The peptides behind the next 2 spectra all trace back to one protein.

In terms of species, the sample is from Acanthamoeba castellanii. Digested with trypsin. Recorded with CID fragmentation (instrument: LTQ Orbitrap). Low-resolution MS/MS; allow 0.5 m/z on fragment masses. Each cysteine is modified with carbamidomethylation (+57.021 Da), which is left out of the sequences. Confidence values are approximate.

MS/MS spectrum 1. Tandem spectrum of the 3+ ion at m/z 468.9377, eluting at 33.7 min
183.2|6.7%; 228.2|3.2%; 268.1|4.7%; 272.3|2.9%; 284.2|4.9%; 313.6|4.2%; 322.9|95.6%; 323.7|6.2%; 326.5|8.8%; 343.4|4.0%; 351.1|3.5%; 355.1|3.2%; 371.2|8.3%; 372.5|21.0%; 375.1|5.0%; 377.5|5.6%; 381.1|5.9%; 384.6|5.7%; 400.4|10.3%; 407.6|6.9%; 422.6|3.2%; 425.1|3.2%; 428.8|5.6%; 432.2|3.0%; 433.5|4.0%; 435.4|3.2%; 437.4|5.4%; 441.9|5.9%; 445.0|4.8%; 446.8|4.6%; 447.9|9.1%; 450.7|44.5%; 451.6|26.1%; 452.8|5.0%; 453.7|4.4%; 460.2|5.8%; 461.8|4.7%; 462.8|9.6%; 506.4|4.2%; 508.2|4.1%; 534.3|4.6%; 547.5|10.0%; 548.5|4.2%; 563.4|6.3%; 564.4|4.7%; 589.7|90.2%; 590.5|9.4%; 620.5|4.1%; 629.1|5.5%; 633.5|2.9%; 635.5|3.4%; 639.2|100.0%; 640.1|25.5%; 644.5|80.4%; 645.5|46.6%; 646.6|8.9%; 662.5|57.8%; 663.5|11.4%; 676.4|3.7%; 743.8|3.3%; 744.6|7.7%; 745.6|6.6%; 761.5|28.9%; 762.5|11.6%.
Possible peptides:
  KVYDGVVPFKPR [99%]
Matched peaks: {"y2": 272.3, "y3": 400.4, "y4": 547.5, "y5": 644.5, "y8(2+)": 450.7, "y10(2+)": 589.7, "y11(2+)": 639.2, "b4": 506.4, "b5": 563.4, "b6": 662.5, "b7": 761.5, "y5(2+) or b6-H2O(2+)": 322.9, "y6(2+) or b7-H2O(2+)": 372.5, "y4 13C": 548.5, "b6 13C": 663.5, "b7 13C": 762.5}

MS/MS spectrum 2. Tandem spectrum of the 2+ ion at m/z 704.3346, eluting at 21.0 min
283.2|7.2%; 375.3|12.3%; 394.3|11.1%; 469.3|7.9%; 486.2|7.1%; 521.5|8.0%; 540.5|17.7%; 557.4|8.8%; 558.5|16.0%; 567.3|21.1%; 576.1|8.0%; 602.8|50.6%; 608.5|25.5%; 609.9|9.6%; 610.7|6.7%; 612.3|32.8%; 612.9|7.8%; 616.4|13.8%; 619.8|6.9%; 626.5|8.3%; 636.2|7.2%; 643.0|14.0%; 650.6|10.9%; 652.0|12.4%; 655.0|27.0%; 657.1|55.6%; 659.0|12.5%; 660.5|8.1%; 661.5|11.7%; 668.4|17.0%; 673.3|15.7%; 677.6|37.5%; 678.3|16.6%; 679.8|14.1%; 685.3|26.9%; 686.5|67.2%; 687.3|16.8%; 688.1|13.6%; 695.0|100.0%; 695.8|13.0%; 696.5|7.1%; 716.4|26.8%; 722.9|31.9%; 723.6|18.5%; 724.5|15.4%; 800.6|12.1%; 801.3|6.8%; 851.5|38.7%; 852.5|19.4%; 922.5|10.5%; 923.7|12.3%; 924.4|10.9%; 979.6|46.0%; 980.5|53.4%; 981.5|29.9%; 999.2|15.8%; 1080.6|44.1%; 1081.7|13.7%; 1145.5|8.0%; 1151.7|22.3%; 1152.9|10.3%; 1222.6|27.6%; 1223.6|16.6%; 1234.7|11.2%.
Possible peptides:
  GQAATGAQDQAYAR [99%]
Matched peaks: {"y5": 608.5, "y6": 723.6, "y7": 851.5, "y8": 922.5, "y9": 979.6, "y10": 1080.6, "y11": 1151.7, "y12": 1222.6, "y12(2+)": 612.3, "b6": 486.2, "b7": 557.4, "b8": 685.3, "b9": 800.6, "b6-NH3": 469.3, "b8-NH3": 668.4, "b12-NH3": 1145.5, "prec-H2O(2+)": 695.0, "y7 13C": 852.5, "y10 13C": 1081.7, "y11 13C": 1152.9, "y12 13C": 1223.6}

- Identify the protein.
  linoleate 8R-lipoxygenase (ACA1_097600, L8GJT1).

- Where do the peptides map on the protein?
  GQAATGAQDQAYAR (131-144), KVYDGVVPFKPR (539-550).

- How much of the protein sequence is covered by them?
  Residue count: 26 covered of 1175 total (2%).